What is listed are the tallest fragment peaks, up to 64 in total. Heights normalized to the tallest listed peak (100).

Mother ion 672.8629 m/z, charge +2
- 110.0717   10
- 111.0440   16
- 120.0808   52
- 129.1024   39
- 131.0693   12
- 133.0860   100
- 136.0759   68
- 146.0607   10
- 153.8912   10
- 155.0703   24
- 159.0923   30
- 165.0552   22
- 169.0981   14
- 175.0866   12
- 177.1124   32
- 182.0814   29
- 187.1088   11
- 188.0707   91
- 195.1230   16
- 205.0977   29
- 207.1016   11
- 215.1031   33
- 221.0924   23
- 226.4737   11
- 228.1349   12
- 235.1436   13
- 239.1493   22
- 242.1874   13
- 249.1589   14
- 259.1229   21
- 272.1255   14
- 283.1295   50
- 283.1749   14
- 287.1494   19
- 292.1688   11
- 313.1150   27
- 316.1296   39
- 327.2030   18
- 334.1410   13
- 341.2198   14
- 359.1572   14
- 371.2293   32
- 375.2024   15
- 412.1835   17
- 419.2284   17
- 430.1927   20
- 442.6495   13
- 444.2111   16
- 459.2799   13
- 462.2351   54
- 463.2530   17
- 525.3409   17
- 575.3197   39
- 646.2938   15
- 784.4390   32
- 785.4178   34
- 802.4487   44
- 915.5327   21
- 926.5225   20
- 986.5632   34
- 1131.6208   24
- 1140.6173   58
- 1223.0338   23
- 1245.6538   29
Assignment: VDGSAIQVLKEW
How sure: confident
Modified residues: none | Chemical formula: C61H97N15O19 | Monoisotopic mass: 1343.7085 Da | Precursor mass error: +2.0 ppm | Protein: SPATS2-like protein (SPATS2L, Q9NUQ6) | Protein positions: 48-59 | Protein's organism: Homo sapiens | Neutral mass: 1343.711 Da | Residues the ladder does not order: Q7-V8
Ions assigned: 462.24 (y3), 802.45 (y6), 316.13 (y2-H2O), 575.32 (y4), 785.42 (y6-NH3), 986.56 (y8), 215.10 (b2), 371.23 (internal LKE), 784.44 (y6-H2O), 159.09 (imm(W)), 205.10 (y1), 1245.65 (y11), 915.53 (y7), 430.19 (b5), 412.18 (b5-H2O), 359.16 (b4), 272.13 (b3), 341.22 (internal IQV), 334.14 (y2), 187.11 (a2)

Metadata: The origin of the sample is Homo sapiens. Experimental condition: material: primary tumor tissue (colon); clinical group: colorectal adenocarcinoma; extract: HLA class I peptides (W6/32 immunoprecipitation). No protease was added before measurement. For these measurements the instrument was Orbitrap Ascend.